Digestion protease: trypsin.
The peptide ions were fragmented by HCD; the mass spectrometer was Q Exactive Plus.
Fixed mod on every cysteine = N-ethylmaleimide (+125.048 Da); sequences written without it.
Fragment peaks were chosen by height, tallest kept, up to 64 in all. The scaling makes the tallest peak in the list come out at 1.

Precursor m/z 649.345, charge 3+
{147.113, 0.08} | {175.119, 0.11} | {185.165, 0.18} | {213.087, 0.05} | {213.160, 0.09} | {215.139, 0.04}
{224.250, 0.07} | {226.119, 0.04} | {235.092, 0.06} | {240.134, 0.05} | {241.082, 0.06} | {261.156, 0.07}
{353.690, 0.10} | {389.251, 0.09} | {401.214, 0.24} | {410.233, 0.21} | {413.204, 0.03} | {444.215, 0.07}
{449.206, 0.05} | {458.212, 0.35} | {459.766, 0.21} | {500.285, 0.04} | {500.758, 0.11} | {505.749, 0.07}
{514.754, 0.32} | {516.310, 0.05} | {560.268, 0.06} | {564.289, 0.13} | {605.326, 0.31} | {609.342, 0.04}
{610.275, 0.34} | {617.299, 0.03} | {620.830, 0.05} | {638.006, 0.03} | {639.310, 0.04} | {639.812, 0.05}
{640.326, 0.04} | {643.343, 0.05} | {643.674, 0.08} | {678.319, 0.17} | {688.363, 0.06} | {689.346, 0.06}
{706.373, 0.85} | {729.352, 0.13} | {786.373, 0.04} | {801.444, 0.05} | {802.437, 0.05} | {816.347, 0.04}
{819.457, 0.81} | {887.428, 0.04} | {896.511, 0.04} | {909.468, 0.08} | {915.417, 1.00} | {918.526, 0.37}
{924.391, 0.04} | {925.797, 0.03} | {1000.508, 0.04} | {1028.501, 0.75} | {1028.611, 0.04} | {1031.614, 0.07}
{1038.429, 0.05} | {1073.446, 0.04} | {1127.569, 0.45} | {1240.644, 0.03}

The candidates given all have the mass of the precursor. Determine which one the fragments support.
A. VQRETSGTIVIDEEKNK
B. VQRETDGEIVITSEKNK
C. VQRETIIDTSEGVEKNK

B
b and y ions matched to peaks: 3 for A, 23 for B and 3 for C.

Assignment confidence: 0.99
Fragment ions: 147.113 is y1+; 261.156 is y2+; 389.251 is y3+; 605.326 is y5+; 706.373 is y6+; 353.690 is y6++; 819.457 is y7+; 410.233 is y7++; 918.526 is y8+; 459.766 is y8++; 1031.614 is y9+; 516.310 is y9++; 609.342 is y11++; 729.352 is b6+; 786.373 is b7+; 915.417 is b8+; 458.212 is b8++; 1028.501 is b9+; 514.754 is b9++; 1127.569 is b10+; 564.289 is b10++; 1240.644 is b11+; 620.830 is b11++; 500.285 is y4-H2O+; 688.363 is y6-H2O+; 689.346 is y6-NH3+; 801.444 is y7-H2O+; 802.437 is y7-NH3+; 449.206 is b8-H2O++; 505.749 is b9-H2O++; 887.428 is a8+; 1000.508 is a9+; 643.343 is prec-H2O+++; 643.674 is prec-NH3+++; 185.165 is int IV-CO; 213.160 is int IV; 215.139 is int IT